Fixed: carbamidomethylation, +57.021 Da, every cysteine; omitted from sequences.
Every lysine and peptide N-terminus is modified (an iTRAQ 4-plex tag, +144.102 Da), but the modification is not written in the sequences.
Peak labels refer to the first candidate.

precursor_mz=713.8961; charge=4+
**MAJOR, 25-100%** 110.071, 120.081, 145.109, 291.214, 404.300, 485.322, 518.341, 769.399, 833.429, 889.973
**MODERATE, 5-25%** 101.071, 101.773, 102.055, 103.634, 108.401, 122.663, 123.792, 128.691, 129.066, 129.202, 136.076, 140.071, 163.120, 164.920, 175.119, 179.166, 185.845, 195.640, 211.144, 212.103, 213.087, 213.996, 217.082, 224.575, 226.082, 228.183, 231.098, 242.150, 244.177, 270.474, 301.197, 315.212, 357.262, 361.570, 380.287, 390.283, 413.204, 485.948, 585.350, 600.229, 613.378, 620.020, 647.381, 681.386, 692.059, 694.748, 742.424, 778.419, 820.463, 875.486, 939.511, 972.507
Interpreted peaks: 291.214 (y1); 404.300 (y2); 518.341 (y3); 647.381 (y4); 244.177 (b1); 357.262 (b2); 485.322 (b3); 613.378 (b4); 742.424 (b5); 972.507 (b7); 769.399 (b12^2+); 833.429 (b13^2+); 889.973 (b14^2+); 939.511 (b15^2+); 585.350 (y10-18^2+); 875.486 (y15-18^2+); 129.066 (internal GA); 213.087 (internal ET-18); 231.098 (internal ET); 242.150 (internal LQ); 101.071 (Imm-Q); 102.055 (Imm-E); 110.071 (Imm-H); 145.109 (tag ion)
Peptide: VLQQETEIDSIHQLVVGATENIK
Reliability: firm
Runners-up: nothing close
Monoisotopic mass: 2851.5535 Da; Explained intensity: 59%; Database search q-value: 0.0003; Source protein: Syntaxin-18 (Stx18, Q8VDS8); Location: 273-295; Neutral mass: 2851.555 Da; Residues the ladder does not order: T6-E7, I8-H12, V16-T19

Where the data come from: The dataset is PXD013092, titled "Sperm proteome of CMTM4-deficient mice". The sample analysed here came from Mus musculus. The sample: material: sperm; itraq mix: Cmtm4 knockout and wild type. Digestion was done with trypsin. Measured on Q Exactive.